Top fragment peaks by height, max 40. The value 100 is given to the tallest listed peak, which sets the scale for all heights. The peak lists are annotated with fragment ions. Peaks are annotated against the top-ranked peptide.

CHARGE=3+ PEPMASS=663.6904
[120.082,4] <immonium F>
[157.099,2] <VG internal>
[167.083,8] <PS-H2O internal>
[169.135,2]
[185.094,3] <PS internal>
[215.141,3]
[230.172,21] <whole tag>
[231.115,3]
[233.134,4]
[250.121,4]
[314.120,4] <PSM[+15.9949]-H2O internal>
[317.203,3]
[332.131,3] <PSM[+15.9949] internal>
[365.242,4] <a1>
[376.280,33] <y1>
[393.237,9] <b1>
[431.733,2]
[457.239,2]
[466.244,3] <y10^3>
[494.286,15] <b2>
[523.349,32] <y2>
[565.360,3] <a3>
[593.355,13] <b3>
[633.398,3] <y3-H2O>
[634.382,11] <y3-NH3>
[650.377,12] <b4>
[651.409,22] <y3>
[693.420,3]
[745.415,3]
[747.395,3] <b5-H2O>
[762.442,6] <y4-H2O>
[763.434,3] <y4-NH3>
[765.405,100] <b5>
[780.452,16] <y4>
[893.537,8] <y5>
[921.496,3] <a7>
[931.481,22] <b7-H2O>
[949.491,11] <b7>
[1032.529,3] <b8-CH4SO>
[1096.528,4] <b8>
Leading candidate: [+229.1629]-YTVGDPSM[+15.9949]LEQFK[+229.1629]
Confidence in the match: 0.99
Modified residues: a TMT 6/10/11-plex tag on the N-terminus, oxidation on M8 and a TMT 6/10/11-plex tag on K13; Theoretical neutral mass: 1988.0331 Da; Error: +8.2 ppm; Share of listed intensity explained: 93%; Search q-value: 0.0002; From protein: Trigger factor domain protein (Dhaf_0732, B8FW10); Location: 76-88; Organism: Desulfitobacterium hafniense

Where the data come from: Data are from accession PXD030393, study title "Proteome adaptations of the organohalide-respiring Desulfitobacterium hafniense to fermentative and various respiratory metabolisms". Sample: Desulfitobacterium hafniense DCB-2. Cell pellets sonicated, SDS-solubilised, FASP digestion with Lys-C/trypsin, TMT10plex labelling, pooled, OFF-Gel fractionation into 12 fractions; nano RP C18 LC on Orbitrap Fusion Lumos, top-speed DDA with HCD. The sample: strain: DCB-2; material: cells; extract: OFF-Gel peptide fraction; fraction: 01. Peptides were produced with trypsin as the protease. The peptide ions were fragmented by HCD; the mass spectrometer was Orbitrap Fusion Lumos.